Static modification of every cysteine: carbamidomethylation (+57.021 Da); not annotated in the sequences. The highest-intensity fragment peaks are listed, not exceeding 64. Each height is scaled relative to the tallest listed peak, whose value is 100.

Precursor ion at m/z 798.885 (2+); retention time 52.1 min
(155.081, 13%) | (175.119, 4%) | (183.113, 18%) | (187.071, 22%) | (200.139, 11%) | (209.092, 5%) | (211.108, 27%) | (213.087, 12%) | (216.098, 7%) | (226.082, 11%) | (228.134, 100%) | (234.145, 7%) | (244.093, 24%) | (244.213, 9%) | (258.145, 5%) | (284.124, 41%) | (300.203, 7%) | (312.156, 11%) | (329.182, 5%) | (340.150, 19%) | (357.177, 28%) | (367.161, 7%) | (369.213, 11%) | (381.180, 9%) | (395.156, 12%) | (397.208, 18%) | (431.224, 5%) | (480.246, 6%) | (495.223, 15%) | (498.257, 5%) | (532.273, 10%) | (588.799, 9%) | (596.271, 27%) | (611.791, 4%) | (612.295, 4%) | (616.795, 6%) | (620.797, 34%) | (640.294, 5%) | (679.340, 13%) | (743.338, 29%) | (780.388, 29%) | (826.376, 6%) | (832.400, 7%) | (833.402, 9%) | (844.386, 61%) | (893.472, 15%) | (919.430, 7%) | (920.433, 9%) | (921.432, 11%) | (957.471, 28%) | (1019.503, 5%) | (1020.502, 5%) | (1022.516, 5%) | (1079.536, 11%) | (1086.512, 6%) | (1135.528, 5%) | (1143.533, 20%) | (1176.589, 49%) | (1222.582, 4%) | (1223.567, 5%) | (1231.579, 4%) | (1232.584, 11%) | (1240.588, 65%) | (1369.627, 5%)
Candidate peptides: {"LNEPGEITFTNM[Oxidation]SK": "near certain"}
Chemical formula: C68H109N17O25S; Intensity explained: 81%; Bond coverage: 11 of 13; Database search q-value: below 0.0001; Source protein: Ubiquitin-activating enzyme, putative (EHI_020270, C4M7T9); Residues: 268-281; Organism: Entamoeba histolytica; Observed mass: 1595.755 Da
Peak annotations: y2 = 234.145; y3 = 381.180; y4 = 495.223; y5 = 596.271; y6 = 743.338; y7 = 844.386; y8 = 957.471; y9 = 1086.512; y10 = 1143.533; y11 = 1240.588; y11^2+ = 620.797; y12 = 1369.627; b2 = 228.134; b3 = 357.177; b6 = 640.294; y4-CH4SO = 431.224; y5-CH4SO = 532.273; y6-CH4SO = 679.340; y7-CH4SO = 780.388; y7-H2O = 826.376; y8-CH4SO = 893.472; y9-CH4SO = 1022.516; y10-CH4SO = 1079.536; y11-CH4SO = 1176.589; y11-H2O = 1222.582; y11-NH3 = 1223.567; y11-CH4SO^2+ = 588.799; y11-H2O^2+ = 611.791; b2-NH3 = 211.108; b3-NH3 = 340.150; a2 = 200.139; a3 = 329.182; a6 = 612.295; internal-PG = 155.081; internal-GE = 187.071; internal-TN = 216.098; internal-NE-H2O = 226.082; internal-NE = 244.093; internal-EPG = 284.124; internal-PGEI = 397.208; internal-PGEIT = 498.257

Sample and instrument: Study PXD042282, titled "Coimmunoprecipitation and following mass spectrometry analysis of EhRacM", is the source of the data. The sample was sourced from Entamoeba histolytica HM-1:IMSS. Sample conditions: strain: HM-1:IMSS; material: trophozoites; genotype: empty vector (pEhEx-HA mock); treatment: DSP crosslinking; medium: BIS medium; extract: anti-HA co-immunoprecipitation eluate. Proteolysis was carried out with trypsin. Note that the instrument was Orbitrap Fusion Lumos.